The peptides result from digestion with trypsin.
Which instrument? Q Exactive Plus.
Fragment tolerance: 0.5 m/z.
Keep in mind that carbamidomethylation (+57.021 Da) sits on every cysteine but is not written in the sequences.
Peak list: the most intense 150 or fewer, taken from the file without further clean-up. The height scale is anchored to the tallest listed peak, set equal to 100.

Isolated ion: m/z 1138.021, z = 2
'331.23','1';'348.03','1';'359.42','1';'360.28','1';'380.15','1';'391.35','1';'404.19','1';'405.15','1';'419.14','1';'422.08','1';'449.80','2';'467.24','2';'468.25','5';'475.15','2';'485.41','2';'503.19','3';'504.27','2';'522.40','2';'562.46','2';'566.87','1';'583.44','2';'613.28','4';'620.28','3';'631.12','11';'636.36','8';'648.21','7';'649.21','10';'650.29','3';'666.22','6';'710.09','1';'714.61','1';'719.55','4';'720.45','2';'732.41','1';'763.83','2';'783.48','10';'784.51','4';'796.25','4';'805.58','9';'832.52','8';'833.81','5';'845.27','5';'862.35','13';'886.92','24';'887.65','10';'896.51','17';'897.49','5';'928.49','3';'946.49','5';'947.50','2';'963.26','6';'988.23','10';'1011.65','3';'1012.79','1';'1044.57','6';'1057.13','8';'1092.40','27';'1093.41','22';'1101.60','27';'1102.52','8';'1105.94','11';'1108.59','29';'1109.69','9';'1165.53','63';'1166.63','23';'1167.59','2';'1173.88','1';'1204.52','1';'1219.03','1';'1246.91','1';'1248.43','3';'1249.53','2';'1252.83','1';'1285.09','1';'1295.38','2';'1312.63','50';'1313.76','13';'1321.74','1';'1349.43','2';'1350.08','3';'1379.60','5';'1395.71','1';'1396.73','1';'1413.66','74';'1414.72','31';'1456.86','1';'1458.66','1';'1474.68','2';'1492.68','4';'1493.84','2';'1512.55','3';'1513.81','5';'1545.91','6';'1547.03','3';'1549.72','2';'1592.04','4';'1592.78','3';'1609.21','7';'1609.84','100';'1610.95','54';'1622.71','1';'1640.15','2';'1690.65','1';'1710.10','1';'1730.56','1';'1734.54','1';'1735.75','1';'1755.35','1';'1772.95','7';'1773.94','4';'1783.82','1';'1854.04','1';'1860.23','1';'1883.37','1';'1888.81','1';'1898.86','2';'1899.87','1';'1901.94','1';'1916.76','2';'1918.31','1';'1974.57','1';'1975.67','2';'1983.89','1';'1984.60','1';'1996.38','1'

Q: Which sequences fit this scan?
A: NGESDYPVTFGPDIM(ox)NYLAR
ID confidence: confident
Alternative assignments: none close

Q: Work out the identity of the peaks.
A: b(5)+ = 503.19, y(4)+ = 522.40, y(10)++ = 583.44, y(5)+ = 636.36, b(6)-H2O+ = 648.21, b(6)-NH3+ = 649.21, b(6)-NH3+ iso1 = 650.29, b(6)+ = 666.22, y(6)+ = 783.48, y(6)+ iso1 = 784.51, y(14)++ = 805.58, b(8)-NH3+ = 845.27, b(8)+ = 862.35, y(15)++ = 886.92, y(7)+ = 896.51, y(7)+ iso1 = 897.49, b(9)-NH3+ = 946.49, b(9)-NH3+ iso1 = 947.50, y(17)++ = 988.23, y(8)+ = 1011.65, y(8)+ iso1 = 1012.79, b(10)-H2O+ = 1092.40, y(9)+ = 1108.59, y(9)+ iso1 = 1109.69, y(10)+ = 1165.53, y(10)+ iso1 = 1166.63, y(11)+ = 1312.63, y(11)+ iso1 = 1313.76, b(13)+ = 1379.60, y(12)+ = 1413.66, y(12)+ iso1 = 1414.72, b(14)-H2O+ = 1474.68, b(14)+ = 1492.68, b(14)+ iso1 = 1493.84, y(14)-NH3+ = 1592.78, y(14)+ = 1609.84, y(14)+ iso1 = 1610.95, y(15)+ = 1772.95, y(15)+ iso1 = 1773.94, b(17)+ = 1916.76

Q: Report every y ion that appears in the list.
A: y4, y5, y6, y7, y8, y9, y10, y11, y12, y14, y15 and y17.

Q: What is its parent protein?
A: Type II restriction enzyme BsuMI component YdiS (ydiS, O34885), residues 164 to 183.

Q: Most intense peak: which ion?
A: m/z 1609.84 is labelled y(14)+, which refers to the last 14 residues (PVTFGPDIMNYLAR), charge 1+.

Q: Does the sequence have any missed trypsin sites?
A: No missed sites.